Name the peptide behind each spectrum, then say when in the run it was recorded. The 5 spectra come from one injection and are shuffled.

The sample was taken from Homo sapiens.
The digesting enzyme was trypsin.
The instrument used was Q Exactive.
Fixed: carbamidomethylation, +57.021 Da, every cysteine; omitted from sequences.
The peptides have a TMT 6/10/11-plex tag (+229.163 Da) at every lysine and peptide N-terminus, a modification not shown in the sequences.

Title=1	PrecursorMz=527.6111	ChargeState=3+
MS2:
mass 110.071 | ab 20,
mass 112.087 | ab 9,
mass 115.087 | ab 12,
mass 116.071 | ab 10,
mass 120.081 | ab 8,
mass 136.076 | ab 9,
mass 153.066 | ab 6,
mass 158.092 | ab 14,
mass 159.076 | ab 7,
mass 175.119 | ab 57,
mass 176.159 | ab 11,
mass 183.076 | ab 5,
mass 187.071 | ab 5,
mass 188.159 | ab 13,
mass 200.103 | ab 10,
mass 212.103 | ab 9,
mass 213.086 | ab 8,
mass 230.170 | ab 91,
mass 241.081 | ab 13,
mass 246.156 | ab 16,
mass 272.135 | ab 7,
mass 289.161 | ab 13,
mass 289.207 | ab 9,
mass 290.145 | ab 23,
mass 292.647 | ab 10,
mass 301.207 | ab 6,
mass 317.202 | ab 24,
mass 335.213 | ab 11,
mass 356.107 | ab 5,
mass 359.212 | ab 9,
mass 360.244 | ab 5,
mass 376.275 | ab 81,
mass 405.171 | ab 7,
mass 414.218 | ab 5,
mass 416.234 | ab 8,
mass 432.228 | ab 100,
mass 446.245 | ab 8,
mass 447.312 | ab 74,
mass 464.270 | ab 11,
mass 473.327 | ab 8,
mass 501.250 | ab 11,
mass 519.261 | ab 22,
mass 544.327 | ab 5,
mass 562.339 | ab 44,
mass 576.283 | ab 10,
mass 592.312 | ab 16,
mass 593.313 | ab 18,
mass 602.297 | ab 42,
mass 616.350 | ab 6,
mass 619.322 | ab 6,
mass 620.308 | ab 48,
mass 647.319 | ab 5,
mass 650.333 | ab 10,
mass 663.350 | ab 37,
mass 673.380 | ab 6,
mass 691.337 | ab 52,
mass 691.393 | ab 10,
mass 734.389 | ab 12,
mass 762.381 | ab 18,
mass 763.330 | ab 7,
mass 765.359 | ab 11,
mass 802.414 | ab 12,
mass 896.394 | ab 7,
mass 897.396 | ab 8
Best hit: SN[+0.9840]STAAQEDAK
Conf.: 99%
What each peak is:
* 376.275 = y1
* 447.312 = y2
* 562.339 = y3
* 317.202 = b1
* 432.228 = b2
* 519.261 = b3
* 620.308 = b4
* 762.381 = b6
* 544.327 = y3-H2O
* 802.414 = y5-NH3
* 414.218 = b2-H2O
* 501.250 = b3-H2O
* 602.297 = b4-H2O
* 289.207 = a1
* 592.312 = a4
* 734.389 = a6
* 159.076 = DA-CO internal
* 187.071 = DA internal
* 200.103 = AQ internal
* 230.170 = tag ion
Recorded at 48.1 min

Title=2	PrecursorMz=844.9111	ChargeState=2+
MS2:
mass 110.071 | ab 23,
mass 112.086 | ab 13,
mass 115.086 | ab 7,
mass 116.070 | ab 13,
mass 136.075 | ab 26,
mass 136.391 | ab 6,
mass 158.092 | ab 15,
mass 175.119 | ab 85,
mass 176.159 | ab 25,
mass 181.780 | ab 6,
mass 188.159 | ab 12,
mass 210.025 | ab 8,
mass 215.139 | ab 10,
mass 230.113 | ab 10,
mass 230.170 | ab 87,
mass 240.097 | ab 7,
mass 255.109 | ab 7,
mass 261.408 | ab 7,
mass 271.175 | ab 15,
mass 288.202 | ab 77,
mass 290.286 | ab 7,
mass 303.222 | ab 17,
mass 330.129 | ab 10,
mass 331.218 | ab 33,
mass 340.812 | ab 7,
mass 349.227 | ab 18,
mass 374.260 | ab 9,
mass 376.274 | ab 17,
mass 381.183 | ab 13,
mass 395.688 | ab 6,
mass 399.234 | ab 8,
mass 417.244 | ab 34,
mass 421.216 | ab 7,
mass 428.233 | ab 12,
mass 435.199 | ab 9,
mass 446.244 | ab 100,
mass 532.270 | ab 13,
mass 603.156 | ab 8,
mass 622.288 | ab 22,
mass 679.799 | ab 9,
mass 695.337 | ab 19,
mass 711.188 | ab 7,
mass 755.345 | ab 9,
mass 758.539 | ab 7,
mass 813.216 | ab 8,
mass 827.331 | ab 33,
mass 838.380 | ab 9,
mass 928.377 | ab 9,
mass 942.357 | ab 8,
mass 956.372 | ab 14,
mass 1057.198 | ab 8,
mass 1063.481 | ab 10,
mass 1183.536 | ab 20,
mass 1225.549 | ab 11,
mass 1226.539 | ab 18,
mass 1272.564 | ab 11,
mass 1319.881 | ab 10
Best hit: TN[+0.9840]YNDRYDEIR
Conf.: 99%
What each peak is:
* 175.119 = y1
* 288.202 = y2
* 417.244 = y3
* 532.270 = y4
* 695.337 = y5
* 622.288 = y9++
* 679.799 = y10++
* 331.218 = b1
* 446.244 = b2
* 838.380 = b5
* 1272.564 = b8
* 158.092 = y1-NH3
* 271.175 = y2-NH3
* 399.234 = y3-H2O
* 1063.481 = y8-NH3
* 1225.549 = y9-H2O
* 1226.539 = y9-NH3
* 428.233 = b2-H2O
* 303.222 = a1
* 435.199 = DRY internal
* 112.086 = imm. R-NH3
* 136.075 = imm. Y
* 230.170 = tag ion
Recorded at 64.0 min

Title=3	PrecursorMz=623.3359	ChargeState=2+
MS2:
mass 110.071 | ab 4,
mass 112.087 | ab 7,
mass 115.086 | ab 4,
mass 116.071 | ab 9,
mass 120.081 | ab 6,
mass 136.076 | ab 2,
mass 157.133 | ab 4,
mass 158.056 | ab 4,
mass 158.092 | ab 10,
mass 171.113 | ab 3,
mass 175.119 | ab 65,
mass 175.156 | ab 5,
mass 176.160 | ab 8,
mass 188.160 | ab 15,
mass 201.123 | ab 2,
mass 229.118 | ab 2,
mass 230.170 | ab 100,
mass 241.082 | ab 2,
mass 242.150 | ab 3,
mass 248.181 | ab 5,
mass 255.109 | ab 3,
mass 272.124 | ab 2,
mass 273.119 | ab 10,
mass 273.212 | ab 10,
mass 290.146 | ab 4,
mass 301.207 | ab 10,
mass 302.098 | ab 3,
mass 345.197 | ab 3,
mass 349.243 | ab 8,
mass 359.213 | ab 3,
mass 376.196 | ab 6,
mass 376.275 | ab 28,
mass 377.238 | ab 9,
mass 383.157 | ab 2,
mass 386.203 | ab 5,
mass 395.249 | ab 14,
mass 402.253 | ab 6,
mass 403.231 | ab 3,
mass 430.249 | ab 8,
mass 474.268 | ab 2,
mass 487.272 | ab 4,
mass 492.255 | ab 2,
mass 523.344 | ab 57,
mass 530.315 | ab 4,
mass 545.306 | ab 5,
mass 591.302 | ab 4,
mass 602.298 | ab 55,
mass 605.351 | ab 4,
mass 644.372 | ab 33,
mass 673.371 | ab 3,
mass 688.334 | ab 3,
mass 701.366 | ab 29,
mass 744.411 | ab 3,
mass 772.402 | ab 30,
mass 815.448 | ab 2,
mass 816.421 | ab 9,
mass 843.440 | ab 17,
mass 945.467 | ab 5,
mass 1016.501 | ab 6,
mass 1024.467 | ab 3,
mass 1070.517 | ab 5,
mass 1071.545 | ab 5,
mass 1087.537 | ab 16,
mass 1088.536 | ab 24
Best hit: AEGDVAALN[+0.9840]R
Conf.: 99%
What each peak is:
* 175.119 = y1
* 290.146 = y2
* 403.231 = y3
* 474.268 = y4
* 545.306 = y5
* 644.372 = y6
* 816.421 = y8
* 945.467 = y9
* 301.207 = b1
* 430.249 = b2
* 487.272 = b3
* 602.298 = b4
* 701.366 = b5
* 772.402 = b6
* 843.440 = b7
* 1071.545 = b9
* 158.092 = y1-NH3
* 273.119 = y2-NH3
* 386.203 = y3-NH3
* 273.212 = a1
* 402.253 = a2
* 673.371 = a5
* 744.411 = a6
* 815.448 = a7
* 171.113 = VA internal
* 201.123 = LN[+0.9840]-CO internal
* 229.118 = LN[+0.9840] internal
* 242.150 = VAA internal
* 272.124 = GDV internal
* 302.098 = EGD internal
* 112.087 = imm. R-NH3
* 230.170 = tag ion
Recorded at 65.5 min

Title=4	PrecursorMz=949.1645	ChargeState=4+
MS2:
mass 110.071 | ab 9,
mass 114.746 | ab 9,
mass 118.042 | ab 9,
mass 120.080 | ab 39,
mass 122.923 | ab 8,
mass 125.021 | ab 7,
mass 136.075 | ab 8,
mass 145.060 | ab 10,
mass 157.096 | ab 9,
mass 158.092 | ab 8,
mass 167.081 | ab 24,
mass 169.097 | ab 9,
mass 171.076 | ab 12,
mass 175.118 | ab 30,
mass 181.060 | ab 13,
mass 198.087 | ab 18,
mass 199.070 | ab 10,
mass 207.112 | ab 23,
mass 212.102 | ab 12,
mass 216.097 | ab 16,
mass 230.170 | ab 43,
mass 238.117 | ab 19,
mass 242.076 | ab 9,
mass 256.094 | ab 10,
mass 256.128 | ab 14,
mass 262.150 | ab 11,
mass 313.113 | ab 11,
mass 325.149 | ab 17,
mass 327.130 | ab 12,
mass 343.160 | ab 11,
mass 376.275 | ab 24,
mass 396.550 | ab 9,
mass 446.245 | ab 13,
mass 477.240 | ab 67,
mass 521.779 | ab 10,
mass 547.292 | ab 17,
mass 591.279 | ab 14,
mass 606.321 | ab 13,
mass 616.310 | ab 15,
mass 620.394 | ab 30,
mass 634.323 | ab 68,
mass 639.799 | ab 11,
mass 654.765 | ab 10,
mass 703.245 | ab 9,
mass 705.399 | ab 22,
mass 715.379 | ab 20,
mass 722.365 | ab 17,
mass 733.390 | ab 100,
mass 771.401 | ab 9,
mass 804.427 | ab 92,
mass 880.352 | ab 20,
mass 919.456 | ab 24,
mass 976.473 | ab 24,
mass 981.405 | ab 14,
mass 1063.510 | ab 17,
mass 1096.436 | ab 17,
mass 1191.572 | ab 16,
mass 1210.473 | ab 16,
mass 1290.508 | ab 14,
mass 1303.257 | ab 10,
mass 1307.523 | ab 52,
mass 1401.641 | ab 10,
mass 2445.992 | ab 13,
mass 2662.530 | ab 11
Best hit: SETSVAN[+0.9840]GSQSESSVSTPSASFEPNN[+0.9840]TCENSQSR
Conf.: 95%
What each peak is:
* 175.118 = y1
* 262.150 = y2
* 477.240 = y4
* 591.279 = y5
* 880.352 = y7
* 981.405 = y8
* 1096.436 = y9
* 1210.473 = y10
* 1307.523 = y11
* 446.245 = b2
* 547.292 = b3
* 634.323 = b4
* 733.390 = b5
* 804.427 = b6
* 919.456 = b7
* 976.473 = b8
* 1063.510 = b9
* 1191.572 = b10
* 158.092 = y1-NH3
* 1290.508 = y11-NH3
* 616.310 = b4-H2O
* 715.379 = b5-H2O
* 705.399 = a5
* 145.060 = GS internal
* 198.087 = SQ-H2O internal
* 212.102 = PN internal
* 216.097 = SQ internal
* 238.117 = PSA-H2O internal
* 256.128 = PSA internal
* 327.130 = PNN[+0.9840] internal
* 343.160 = VAN[+0.9840]G internal
* 120.080 = imm. F
* 230.170 = tag ion
Recorded at 76.5 min

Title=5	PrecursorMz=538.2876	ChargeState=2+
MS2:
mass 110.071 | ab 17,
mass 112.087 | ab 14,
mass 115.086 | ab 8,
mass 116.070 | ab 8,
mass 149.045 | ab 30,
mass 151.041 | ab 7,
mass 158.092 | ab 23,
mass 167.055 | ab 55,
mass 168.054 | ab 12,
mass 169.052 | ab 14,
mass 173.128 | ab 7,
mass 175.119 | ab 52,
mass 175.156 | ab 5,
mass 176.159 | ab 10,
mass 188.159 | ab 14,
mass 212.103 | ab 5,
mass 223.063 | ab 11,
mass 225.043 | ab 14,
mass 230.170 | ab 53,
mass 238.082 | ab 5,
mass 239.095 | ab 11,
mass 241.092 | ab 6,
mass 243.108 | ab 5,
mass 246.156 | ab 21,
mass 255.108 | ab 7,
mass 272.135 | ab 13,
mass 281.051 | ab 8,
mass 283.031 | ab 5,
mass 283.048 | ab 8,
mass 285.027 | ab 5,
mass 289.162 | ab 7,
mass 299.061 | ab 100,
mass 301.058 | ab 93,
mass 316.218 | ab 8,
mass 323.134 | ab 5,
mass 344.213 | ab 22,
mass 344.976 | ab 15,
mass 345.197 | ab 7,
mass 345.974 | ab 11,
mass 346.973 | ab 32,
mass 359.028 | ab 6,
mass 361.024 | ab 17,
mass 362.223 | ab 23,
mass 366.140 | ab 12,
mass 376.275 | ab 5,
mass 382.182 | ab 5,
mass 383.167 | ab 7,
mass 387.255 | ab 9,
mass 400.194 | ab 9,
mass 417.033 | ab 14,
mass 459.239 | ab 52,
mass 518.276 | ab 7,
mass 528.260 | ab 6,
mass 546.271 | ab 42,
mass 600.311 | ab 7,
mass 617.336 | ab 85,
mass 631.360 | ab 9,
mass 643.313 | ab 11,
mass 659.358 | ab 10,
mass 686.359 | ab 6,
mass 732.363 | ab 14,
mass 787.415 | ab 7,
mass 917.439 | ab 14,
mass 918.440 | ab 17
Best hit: NN[+0.9840]SIQNR
Conf.: 99%
What each peak is:
* 175.119 = y1
* 289.162 = y2
* 617.336 = y5
* 732.363 = y6
* 344.213 = b1
* 459.239 = b2
* 546.271 = b3
* 659.358 = b4
* 787.415 = b5
* 158.092 = y1-NH3
* 272.135 = y2-NH3
* 400.194 = y3-NH3
* 600.311 = y5-NH3
* 528.260 = b3-H2O
* 316.218 = a1
* 518.276 = a3
* 631.360 = a4
* 112.087 = imm. R-NH3
* 230.170 = tag ion
Recorded at 33.5 min